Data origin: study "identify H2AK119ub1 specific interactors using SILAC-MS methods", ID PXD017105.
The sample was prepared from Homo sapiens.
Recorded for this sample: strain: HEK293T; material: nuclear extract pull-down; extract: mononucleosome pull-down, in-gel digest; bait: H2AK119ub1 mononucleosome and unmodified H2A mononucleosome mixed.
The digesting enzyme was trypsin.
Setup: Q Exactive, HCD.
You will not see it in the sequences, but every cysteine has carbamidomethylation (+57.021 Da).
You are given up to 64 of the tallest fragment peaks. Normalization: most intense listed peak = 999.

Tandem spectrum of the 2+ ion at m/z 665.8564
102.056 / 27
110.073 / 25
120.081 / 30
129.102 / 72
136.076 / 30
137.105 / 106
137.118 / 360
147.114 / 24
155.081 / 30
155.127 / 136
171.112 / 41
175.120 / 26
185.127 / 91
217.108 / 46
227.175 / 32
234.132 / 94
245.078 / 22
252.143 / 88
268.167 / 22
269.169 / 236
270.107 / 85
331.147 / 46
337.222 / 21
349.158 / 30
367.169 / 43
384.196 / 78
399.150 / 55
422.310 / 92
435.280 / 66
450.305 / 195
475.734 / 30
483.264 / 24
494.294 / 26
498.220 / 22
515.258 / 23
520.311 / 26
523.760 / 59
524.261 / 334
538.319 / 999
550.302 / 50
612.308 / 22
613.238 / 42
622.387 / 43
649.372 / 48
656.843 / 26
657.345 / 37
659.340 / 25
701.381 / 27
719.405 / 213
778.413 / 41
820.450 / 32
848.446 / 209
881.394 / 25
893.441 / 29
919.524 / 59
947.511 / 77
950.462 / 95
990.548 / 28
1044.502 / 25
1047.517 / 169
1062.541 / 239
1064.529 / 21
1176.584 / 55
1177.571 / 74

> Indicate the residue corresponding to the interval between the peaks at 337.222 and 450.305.
Delta = 113.083; match: leucine or isoleucine (L/I) (residue mass 113.084).

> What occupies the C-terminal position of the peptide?
It is lysine (K).

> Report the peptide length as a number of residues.
It contains 12 residues.

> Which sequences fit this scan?
R[Label:13C(6)15N(4)]LGLPGDEVDNK[Label:13C(6)15N(2)]
Match confidence: high

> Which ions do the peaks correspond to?
137.118 = y1-H2O; 155.127 = y1; 252.143 = y2-NH3; 268.167 = internal GLP; 269.169 = y2; 270.107 = internal PGD; 337.222 = b3; 367.169 = y3-NH3; 384.196 = y3; 399.150 = internal PGDE; 422.310 = a4; 450.305 = b4; 483.264 = y4; 498.220 = internal PGDEV; 612.308 = y5; 657.345 = prec-NH3^2; 719.405 = b7; 820.450 = a8; 848.446 = b8; 919.524 = a9; 947.511 = b9; 1062.541 = b10; 1176.584 = b11

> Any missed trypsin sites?
None present.

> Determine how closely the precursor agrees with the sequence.
Referenced to the computed m/z of 665.8576, the error is -1.9 ppm.

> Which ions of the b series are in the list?
b3, b4, b7, b8, b9, b10 and b11.